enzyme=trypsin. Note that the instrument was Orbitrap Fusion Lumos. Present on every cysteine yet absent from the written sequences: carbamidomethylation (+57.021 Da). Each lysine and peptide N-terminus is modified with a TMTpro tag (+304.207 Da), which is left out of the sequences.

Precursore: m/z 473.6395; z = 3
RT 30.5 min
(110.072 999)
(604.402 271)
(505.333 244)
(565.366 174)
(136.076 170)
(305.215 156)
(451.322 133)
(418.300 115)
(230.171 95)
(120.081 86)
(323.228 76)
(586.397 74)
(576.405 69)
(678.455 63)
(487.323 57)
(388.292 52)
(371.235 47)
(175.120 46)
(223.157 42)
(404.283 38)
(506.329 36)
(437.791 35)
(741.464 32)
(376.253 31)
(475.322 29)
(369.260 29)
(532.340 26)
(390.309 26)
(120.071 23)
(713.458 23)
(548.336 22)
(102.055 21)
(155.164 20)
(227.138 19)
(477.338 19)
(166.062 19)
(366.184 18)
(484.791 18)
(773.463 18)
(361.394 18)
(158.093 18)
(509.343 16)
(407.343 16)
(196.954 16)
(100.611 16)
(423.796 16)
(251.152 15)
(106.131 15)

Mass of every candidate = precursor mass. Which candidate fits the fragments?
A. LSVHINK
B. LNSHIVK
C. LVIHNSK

LSVHINK, option A. Ion matches (b and y): 8 for A, 4 for B and 3 for C.

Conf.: near certain, 99%
Ions assigned: 451.322 [y1], 565.366 [y2], 678.455 [y3], 418.300 [b1], 505.333 [b2], 604.402 [b3], 741.464 [b4], 371.235 [b4²⁺], 548.336 [y2-NH3], 487.323 [b2-H2O], 586.397 [b3-H2O], 390.309 [a1], 477.338 [a2], 576.405 [a3], 223.157 [int(HI-CO)], 251.152 [int(HI)], 110.072 [imm(H)], 305.215 [tag ion]